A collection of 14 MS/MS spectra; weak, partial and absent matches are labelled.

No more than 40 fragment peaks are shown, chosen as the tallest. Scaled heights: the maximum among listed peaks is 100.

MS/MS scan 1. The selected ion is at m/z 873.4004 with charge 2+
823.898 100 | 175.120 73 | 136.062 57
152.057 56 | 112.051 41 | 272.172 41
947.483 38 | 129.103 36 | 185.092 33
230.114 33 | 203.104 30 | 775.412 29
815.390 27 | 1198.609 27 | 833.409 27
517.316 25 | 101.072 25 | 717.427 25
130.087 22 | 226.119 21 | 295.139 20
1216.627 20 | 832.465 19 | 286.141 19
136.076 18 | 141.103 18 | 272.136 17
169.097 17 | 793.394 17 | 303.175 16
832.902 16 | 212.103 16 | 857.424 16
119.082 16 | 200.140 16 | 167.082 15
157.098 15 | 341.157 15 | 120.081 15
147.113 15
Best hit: TTTQS(+79.97)SIDDTVTLQR
Certainty: 65%
Other contenders: TTTQSS(+79.97)IDDTVTLQR (30%)
The fragments leave the site open.
From protein: Two-component system protein A (hcp-1, Q7RZ05); Residues: 89-103
Fragment annotation, taking the likeliest candidate: y1+ = 175.120, y2+ = 303.175, y4+ = 517.316, y6+ = 717.427, y7+ = 832.465, y8+ = 947.483, b2+ = 203.104, y11-H3PO4+ = 1216.627, b2-H2O+ = 185.092, b3-H2O+ = 286.141, imm Q = 101.072

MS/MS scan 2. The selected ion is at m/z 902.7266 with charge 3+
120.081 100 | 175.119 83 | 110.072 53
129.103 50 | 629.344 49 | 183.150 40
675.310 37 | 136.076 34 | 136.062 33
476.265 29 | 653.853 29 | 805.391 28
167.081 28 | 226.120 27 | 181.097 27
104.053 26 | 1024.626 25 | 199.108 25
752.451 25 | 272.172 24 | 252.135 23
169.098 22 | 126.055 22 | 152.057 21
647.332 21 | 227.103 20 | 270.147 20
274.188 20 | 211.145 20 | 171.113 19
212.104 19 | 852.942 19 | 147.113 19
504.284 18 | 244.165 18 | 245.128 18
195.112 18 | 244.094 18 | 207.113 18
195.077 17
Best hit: FSSASHNQHPMVS(+79.97)PSNM(+15.99)AAPPYPR
Certainty: 25%
Other contenders: FSSASHNQHPMVSPS(+79.97)NM(+15.99)AAPPYPR (10%); FS(+79.97)SASHNQHPMVSPSNM(+15.99)AAPPYPR (5%); FSSAS(+79.97)HNQHPMVSPSNM(+15.99)AAPPYPR (5%); anything else (55%)
The fragments leave the site open.
Fragment annotation, taking the likeliest candidate: y1+ = 175.119, y2+ = 272.172, y5+ = 629.344, a2+ = 207.113, imm M = 104.053, imm H = 110.072, imm F = 120.081, imm Y = 136.076

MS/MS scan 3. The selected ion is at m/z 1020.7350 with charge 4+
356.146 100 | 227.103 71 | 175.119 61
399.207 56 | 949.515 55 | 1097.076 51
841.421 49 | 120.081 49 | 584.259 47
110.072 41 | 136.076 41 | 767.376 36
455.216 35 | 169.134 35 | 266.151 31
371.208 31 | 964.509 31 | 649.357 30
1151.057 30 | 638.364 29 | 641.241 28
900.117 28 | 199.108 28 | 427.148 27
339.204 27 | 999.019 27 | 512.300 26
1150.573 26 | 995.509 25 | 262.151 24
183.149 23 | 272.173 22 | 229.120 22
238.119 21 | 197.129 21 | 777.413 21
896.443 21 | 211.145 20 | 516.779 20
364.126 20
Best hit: SAS(+79.97)PTIEEVVPEEVELPVS(+79.97)PVEQVDIEQLQHLHSR
Certainty: 60%
Other contenders: SASPT(+79.97)IEEVVPEEVELPVS(+79.97)PVEQVDIEQLQHLHSR (15%); S(+79.97)ASPTIEEVVPEEVELPVS(+79.97)PVEQVDIEQLQHLHSR (15%)
The fragments leave the site open.
From protein: Involucrin repeat protein (NCU02793, V5IRA6); Residues: 7540-7574
Fragment annotation, taking the likeliest candidate: y1+ = 175.119, y2+ = 262.151, y3+ = 399.207, y4+ = 512.300, y5+ = 649.357, y6+ = 777.413, y16++ = 964.509, y17-H3PO4++ = 999.019, y19-H3PO4++ = 1097.076, b9-H3PO4+ = 896.443, b10-H3PO4+ = 995.509, int. PEE = 356.146, int. PVS(+79.97) = 364.126, int. VPEE = 455.216, int. PEEVE = 584.259, imm H = 110.072

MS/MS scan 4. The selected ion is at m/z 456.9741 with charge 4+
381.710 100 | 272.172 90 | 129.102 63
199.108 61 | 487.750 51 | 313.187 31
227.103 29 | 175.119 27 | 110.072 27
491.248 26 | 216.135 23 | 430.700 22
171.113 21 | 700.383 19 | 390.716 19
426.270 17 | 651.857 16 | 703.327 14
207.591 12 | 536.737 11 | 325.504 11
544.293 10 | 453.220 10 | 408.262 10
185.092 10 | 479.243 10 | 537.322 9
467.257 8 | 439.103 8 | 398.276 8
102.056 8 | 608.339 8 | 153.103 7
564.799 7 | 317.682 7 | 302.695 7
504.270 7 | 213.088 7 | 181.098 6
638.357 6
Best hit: TPEPSKLPDHRQS(+79.97)PR
Certainty: 99%
Other contenders: -
Precursor mass error: -0.4 ppm; Cleavages seen: 5 of 14; From protein: non-specific serine/threonine protein kinase (stk-57, V5IM78); Residues: 41-55
Fragment annotation: y1+ = 175.119, y2+ = 272.172, y6++ = 430.700, y8++ = 536.737, b2+ = 199.108, y6-H3PO4++ = 381.710, y8-H3PO4++ = 487.750, y9-H3PO4++ = 544.293, y10-H3PO4++ = 608.339, y11-H3PO4++ = 651.857, y12-H3PO4++ = 700.383, b2-H2O+ = 181.098, a2+ = 171.113, int. PS = 185.092, int. PD = 213.088, int. SK = 216.135, int. PE = 227.103, int. PSK = 313.187, int. PSKL = 426.270, imm E = 102.056, imm H = 110.072

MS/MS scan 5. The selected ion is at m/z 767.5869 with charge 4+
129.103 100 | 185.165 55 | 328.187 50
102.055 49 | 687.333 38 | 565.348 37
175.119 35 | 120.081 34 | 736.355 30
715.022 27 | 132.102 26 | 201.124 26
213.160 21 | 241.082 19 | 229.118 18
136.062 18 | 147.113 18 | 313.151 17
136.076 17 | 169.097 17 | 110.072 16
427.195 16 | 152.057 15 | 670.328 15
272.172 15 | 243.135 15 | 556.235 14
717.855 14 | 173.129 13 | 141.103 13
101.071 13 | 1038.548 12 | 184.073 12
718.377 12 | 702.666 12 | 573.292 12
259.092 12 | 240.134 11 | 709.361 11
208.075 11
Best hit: IVDIKQEDGHM(+15.99)QNGTEEENVNS(+79.97)DKEL
Certainty: 60%
Other contenders: anything else (40%)
Fragment annotation: y1+ = 132.102, b2+ = 213.160, b3+ = 328.187, y2-H2O+ = 243.135, y5-H3PO4+ = 573.292, y6-H3PO4+ = 687.333, a2+ = 185.165, imm Q = 101.071, imm E = 102.055, imm H = 110.072

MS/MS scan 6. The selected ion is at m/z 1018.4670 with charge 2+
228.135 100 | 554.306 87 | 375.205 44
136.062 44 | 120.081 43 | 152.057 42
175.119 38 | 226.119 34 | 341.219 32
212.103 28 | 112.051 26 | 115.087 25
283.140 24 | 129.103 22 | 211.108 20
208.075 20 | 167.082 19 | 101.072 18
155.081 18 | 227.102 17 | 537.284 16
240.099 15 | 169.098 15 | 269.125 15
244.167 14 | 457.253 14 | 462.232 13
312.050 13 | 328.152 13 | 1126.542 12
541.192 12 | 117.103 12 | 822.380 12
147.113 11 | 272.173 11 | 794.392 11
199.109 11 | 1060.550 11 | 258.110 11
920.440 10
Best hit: VQFAPETSPAADGVASS(+79.97)PPK
Certainty: 65%
Other contenders: VQFAPETSPAADGVAS(+79.97)SPPK (20%)
The fragments leave the site open.
From protein: LIM domain-containing protein (NCU09812, Q7SDI9); Residues: 398-417
Fragment annotation, taking the likeliest candidate: y1+ = 147.113, y2+ = 244.167, y3+ = 341.219, y8+ = 822.380, b2+ = 228.135, b3+ = 375.205, y1-H2O+ = 129.103, b2-NH3+ = 211.108, int. AAD = 258.110, int. PET = 328.152, imm Q = 101.072, imm F = 120.081

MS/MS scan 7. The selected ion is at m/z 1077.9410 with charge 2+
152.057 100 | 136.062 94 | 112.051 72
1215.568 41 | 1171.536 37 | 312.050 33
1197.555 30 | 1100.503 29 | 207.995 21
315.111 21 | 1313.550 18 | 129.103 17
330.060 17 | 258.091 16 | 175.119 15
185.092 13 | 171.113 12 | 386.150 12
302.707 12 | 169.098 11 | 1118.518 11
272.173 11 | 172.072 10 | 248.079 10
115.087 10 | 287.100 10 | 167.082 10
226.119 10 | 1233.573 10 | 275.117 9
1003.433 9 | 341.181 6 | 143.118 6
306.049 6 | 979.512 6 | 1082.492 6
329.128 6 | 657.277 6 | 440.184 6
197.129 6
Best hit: VANGDGPC(+57.02)APPEYGRETTS(+79.97)P
Certainty: 50%
Other contenders: VANGDGPC(+57.02)APPEYGRET(+79.97)TSP (5%); anything else (45%)
The fragments leave the site open.
Fragment annotation, taking the likeliest candidate: y11+ = 1313.550, y11++ = 657.277, b2+ = 171.113, y2-H3PO4+ = 185.092, y10-H3PO4+ = 1118.518, y11-H3PO4+ = 1215.568, b5-NH3+ = 440.184, a2+ = 143.118

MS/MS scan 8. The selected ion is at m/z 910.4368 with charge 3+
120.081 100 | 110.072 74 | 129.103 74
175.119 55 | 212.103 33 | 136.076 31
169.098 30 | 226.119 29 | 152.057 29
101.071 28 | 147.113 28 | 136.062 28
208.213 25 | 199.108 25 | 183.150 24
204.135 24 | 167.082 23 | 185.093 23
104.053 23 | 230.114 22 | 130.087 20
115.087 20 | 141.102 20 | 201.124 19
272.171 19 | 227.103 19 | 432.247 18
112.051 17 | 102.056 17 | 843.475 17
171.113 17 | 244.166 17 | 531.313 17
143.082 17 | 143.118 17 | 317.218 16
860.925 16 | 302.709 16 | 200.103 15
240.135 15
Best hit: AASMAPSVAPTFSTTDT(+79.97)AVAQIVDIGK
Certainty: 30%
Other contenders: AASMAPS(+79.97)VAPTFSTTDTAVAQIVDIGK (15%); AASMAPSVAPTFS(+79.97)TTDTAVAQIVDIGK (10%); AASMAPSVAPTFSTT(+79.97)DTAVAQIVDIGK (10%); anything else (35%)
The fragments leave the site open.
Fragment annotation, taking the likeliest candidate: y1+ = 147.113, y2+ = 204.135, y3+ = 317.218, y4+ = 432.247, y5+ = 531.313, b2+ = 143.082, b3+ = 230.114, y1-H2O+ = 129.103, y1-NH3+ = 130.087, b3-H2O+ = 212.103, a2+ = 115.087, imm Q = 101.071, imm M = 104.053, imm F = 120.081

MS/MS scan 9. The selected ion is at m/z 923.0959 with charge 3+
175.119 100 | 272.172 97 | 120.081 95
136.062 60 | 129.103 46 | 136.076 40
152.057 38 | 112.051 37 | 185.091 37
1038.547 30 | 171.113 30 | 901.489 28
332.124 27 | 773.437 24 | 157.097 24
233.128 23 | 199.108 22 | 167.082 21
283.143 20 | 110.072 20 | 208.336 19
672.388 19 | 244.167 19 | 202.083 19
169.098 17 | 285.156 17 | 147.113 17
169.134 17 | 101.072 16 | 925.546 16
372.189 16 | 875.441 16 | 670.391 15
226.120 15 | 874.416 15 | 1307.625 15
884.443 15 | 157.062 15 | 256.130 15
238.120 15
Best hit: LGNSPYASQNQSTTS(+79.97)IHQTLQQQR
Certainty: 30%
Other contenders: LGNSPYASQNQS(+79.97)TTSIHQTLQQQR (15%); LGNSPY(+79.97)ASQNQSTTSIHQTLQQQR (15%); LGNSPYASQNQSTT(+79.97)SIHQTLQQQR (10%); anything else (30%)
The fragments leave the site open.
Fragment annotation, taking the likeliest candidate: y1+ = 175.119, y5+ = 672.388, y6+ = 773.437, y7+ = 901.489, y8+ = 1038.547, b2+ = 171.113, b3+ = 285.156, b4+ = 372.189, imm Q = 101.072, imm H = 110.072, imm Y = 136.076

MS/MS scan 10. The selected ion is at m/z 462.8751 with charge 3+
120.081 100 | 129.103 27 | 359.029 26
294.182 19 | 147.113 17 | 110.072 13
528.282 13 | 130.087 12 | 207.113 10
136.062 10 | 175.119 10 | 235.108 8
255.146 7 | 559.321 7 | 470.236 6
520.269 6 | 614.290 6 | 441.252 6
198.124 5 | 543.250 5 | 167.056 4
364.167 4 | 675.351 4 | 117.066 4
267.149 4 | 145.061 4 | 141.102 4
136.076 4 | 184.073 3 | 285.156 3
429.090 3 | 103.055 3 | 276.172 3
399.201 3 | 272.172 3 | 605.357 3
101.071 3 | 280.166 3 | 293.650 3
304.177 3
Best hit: SGSKS(+79.97)GGAFSFFK
Certainty: 55%
Other contenders: SGS(+79.97)KSGGAFSFFK (40%)
The fragments leave the site open.
From protein: DUF726 domain-containing protein (NCU02747, Q7SGA3); Residues: 988-1000
Fragment annotation, taking the likeliest candidate: y1+ = 147.113, y2+ = 294.182, y3+ = 441.252, y4+ = 528.282, y5+ = 675.351, b2+ = 145.061, y1-H2O+ = 129.103, y1-NH3+ = 130.087, y2-H2O+ = 276.172, b7-H3PO4+ = 543.250, b8-H3PO4+ = 614.290, a2+ = 117.066, int. FS-CO = 207.113, int. FS = 235.108, imm F = 120.081

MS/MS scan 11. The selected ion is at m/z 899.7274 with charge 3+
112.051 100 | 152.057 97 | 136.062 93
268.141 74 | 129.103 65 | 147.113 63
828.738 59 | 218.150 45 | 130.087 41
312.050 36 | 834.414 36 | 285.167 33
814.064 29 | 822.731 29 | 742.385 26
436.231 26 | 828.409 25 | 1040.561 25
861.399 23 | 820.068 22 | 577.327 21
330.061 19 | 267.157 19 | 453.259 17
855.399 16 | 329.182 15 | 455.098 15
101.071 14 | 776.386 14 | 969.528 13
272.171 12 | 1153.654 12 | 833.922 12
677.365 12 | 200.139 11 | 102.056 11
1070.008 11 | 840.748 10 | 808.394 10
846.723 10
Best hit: QRPAPTS(+79.97)DDS(+79.97)EAEIAARPNANQAK
Certainty: 55%
Other contenders: QRPAPT(+79.97)SDDS(+79.97)EAEIAARPNANQAK (30%); QRPAPT(+79.97)S(+79.97)DDSEAEIAARPNANQAK (5%)
The fragments leave the site open.
From protein: Rad50/SbcC-type AAA domain-containing protein (NCU02402, Q7S4N3); Residues: 20-43
Fragment annotation, taking the likeliest candidate: y1+ = 147.113, y2+ = 218.150, y7+ = 742.385, y9+ = 969.528, y10+ = 1040.561, y11+ = 1153.654, y11++ = 577.327, y13++ = 677.365, b2+ = 285.167, b4+ = 453.259, y1-H2O+ = 129.103, y1-NH3+ = 130.087, y2-H2O+ = 200.139, y3-NH3+ = 329.182, b2-H2O+ = 267.157, b2-NH3+ = 268.141, b4-NH3+ = 436.231, a1+ = 101.071, imm E = 102.056

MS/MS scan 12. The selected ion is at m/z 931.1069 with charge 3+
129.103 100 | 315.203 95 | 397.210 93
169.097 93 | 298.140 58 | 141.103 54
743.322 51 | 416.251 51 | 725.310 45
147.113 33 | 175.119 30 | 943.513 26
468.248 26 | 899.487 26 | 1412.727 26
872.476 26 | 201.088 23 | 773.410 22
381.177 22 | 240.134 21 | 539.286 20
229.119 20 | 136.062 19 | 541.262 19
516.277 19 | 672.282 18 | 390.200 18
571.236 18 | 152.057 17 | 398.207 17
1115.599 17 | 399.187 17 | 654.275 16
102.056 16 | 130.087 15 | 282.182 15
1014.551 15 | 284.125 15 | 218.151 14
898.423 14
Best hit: AAS(+79.97)TEETAPALDAAPAETAAVEEVTPAK
Certainty: 40%
Other contenders: AAST(+79.97)EETAPALDAAPAETAAVEEVTPAK (30%); AASTEET(+79.97)APALDAAPAETAAVEEVTPAK (15%)
The fragments leave the site open.
From protein: AMP-activated protein kinase glycogen-binding domain-containing protein (NCU06247, Q7SBR0); Residues: 767-794
Fragment annotation, taking the likeliest candidate: y1+ = 147.113, y2+ = 218.151, y3+ = 315.203, y4+ = 416.251, y7+ = 773.410, y8+ = 872.476, y9+ = 943.513, y10+ = 1014.551, y11+ = 1115.599, y14+ = 1412.727, y1-H2O+ = 129.103, y1-NH3+ = 130.087, b6-H3PO4+ = 571.236, b7-H3PO4+ = 672.282, b8-H3PO4+ = 743.322, int. APA = 240.134, int. PAL = 282.182, int. PAE = 298.140, int. PALD = 397.210, int. ETAP = 399.187, int. PALDA = 468.248, int. PALDAA = 539.286, int. PAETAA = 541.262, imm E = 102.056

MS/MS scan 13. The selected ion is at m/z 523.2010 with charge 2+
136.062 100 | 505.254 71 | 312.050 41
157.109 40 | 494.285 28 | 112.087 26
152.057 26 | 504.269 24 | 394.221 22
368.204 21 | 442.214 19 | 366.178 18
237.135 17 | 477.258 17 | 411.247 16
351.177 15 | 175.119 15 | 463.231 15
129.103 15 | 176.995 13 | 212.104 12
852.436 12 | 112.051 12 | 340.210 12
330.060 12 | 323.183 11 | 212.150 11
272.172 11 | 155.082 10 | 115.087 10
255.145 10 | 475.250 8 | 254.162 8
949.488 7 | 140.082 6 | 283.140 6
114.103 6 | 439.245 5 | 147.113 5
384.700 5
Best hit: RPWS(+79.97)PS(+79.97)R
Certainty: 70%
Other contenders: RPWS(+79.97)S(+79.97)PR (10%); anything else (20%)
These differ by one swap of neighbours.
Fragment annotation, taking the likeliest candidate: y1+ = 175.119, b2+ = 254.162, y1-H2O+ = 157.109, b2-NH3+ = 237.135, imm R-NH3 = 112.087

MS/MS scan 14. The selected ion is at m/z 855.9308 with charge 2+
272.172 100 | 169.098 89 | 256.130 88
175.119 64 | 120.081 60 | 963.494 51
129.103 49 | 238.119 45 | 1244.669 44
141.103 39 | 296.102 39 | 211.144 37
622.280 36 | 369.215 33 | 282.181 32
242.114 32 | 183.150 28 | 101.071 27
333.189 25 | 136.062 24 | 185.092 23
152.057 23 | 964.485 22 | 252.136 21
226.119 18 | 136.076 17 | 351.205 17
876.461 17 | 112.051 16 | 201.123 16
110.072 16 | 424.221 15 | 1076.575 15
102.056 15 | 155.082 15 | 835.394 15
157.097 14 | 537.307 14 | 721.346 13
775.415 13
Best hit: IPASPAISTSALYS(+79.97)PR
Certainty: 95%
Other contenders: -
Precursor mass error: +4.7 ppm; Cleavages seen: 6 of 15; From protein: Uncharacterized protein (NCU03035, Q7SDH3); Residues: 240-255
Fragment annotation: y1+ = 175.119, y2+ = 272.172, b2+ = 211.144, b3+ = 282.181, b4+ = 369.215, b6+ = 537.307, y7-H3PO4+ = 775.415, y8-H3PO4+ = 876.461, y9-H3PO4+ = 963.494, y10-H3PO4+ = 1076.575, y12-H3PO4+ = 1244.669, b4-H2O+ = 351.205, a2+ = 183.150, int. PAS-H2O = 238.119, int. PAS = 256.130, int. PASPA = 424.221, imm Y = 136.076

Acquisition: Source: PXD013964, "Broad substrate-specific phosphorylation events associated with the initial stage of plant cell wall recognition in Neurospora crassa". Sample organism: Neurospora crassa. The proteins underwent trypsin digestion. The data come from Q Exactive.